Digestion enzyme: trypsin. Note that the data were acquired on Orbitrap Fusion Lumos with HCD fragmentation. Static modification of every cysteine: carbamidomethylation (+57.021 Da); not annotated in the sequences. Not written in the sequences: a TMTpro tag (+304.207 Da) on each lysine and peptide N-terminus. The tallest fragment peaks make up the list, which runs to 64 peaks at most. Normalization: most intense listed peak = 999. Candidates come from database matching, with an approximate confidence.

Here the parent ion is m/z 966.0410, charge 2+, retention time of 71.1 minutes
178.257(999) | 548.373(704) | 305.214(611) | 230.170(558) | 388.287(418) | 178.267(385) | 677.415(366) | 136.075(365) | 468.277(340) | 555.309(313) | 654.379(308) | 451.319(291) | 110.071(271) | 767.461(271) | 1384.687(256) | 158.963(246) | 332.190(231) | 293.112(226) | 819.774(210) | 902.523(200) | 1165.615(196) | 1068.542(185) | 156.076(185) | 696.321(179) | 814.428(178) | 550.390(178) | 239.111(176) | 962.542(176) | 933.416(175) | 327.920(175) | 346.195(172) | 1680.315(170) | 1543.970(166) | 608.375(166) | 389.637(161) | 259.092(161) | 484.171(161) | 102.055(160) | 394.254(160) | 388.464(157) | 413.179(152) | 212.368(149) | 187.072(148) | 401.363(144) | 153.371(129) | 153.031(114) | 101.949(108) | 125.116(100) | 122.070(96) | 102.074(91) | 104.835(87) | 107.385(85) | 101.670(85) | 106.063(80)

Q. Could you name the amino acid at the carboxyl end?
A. Lysine, symbol K.

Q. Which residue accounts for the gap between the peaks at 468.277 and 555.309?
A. The separation is 87.032, consistent with serine (S) at residue mass 87.032.

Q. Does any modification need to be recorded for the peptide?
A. Modifications to report: none.

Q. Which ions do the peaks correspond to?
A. immonium E 102.055, immonium Y 136.075, cleaved tag 305.214, y1 451.319, b1 468.277, y2 548.373, b2 555.309, b3 654.379, y3 677.415, b4 767.461, y6 962.542

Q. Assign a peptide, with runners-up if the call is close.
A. YSVLSDLGDEPK (secure, 99%)

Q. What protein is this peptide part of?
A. Cardiomyopathy-associated protein 5 (Cmya5, Q70KF4), residues 1415 to 1426.

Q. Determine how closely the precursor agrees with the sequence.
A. +6.7 ppm, based on a calculated m/z of 966.0345.

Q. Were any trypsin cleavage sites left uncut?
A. Missed sites: 0.

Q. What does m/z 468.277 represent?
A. m/z 468.277 corresponds to b1, i.e. the first residue (Y), charge 1+.